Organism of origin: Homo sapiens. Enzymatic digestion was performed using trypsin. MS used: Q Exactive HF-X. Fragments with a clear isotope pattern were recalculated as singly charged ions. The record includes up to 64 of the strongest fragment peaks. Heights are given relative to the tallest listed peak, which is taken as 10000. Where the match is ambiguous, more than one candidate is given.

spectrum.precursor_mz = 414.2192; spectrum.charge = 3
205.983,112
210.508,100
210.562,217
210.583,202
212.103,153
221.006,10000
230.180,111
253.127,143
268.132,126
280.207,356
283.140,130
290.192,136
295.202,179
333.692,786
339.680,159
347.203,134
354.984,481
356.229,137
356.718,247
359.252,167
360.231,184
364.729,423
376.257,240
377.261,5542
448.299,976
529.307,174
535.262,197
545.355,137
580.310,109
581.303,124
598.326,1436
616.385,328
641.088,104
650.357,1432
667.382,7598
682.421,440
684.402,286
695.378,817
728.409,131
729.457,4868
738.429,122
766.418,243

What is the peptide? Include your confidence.
1. K[Label:2H(4)]PNAGGS[Phospho]PAPVR[Label:13C(6)]: 99%

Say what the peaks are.
ion	m/z
y3	377.26
b7-H3PO4	598.33
y4	448.30
b8-H3PO4	695.38
y2	280.21
b9-H3PO4	766.42
y3-NH3	360.23
b6	529.31
y3-H2O	359.25
y5	545.36
y8-H3PO4	728.41
int PNA	283.14
b2	230.18